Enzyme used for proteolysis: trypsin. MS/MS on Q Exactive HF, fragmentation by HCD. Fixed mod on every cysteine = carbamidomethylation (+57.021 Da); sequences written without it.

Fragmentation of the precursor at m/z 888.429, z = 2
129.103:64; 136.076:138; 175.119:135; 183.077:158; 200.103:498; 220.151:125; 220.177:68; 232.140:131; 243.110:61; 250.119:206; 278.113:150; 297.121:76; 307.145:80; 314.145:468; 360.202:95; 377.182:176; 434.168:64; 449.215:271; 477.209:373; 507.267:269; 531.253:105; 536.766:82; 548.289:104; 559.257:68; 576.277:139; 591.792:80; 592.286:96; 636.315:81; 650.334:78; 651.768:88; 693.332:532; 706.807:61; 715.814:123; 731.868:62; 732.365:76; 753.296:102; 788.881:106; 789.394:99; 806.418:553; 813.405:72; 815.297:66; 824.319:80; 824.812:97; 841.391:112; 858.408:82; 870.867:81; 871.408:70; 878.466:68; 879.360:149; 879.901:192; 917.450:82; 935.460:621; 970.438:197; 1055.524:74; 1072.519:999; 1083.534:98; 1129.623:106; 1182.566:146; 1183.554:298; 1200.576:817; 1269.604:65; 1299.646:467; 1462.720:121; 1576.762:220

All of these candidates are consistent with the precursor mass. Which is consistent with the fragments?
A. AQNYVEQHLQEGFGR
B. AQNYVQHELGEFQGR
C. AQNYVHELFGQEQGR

The answer is AQNYVQHELGEFQGR, option B. Matches among the b and y ions: 17 for A, 25 for B and 14 for C.

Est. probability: 99%
Matched peaks:
ion	m/z
immonium Y	136.08
y1	175.12
b2-NH3	183.08
b2	200.10
y2	232.14
int QN	243.11
int NY-CO	250.12
int NY	278.11
b3-NH3	297.12
b3	314.15
y3	360.20
int NYV	377.18
a4	449.22
b4	477.21
y4	507.27
y9^2	536.77
b5-NH3	559.26
b5	576.28
y10-H2O^2	591.79
y10-NH3^2	592.29
y5	636.32
y11^2	650.33
y6	693.33
y12^2	731.87
y12^2 iso1	732.37
y13^2	788.88
y7-NH3	789.39
y7	806.42
a7	813.41
b7	841.39
precursor-NH3^2	879.90
y8-H2O	917.45
y8	935.46
b8	970.44
a9	1055.52
y9	1072.52
b9	1083.53
y10-H2O	1182.57
y10-NH3	1183.55
y10	1200.58
b11	1269.60
y11	1299.65
y12	1462.72
y13	1576.76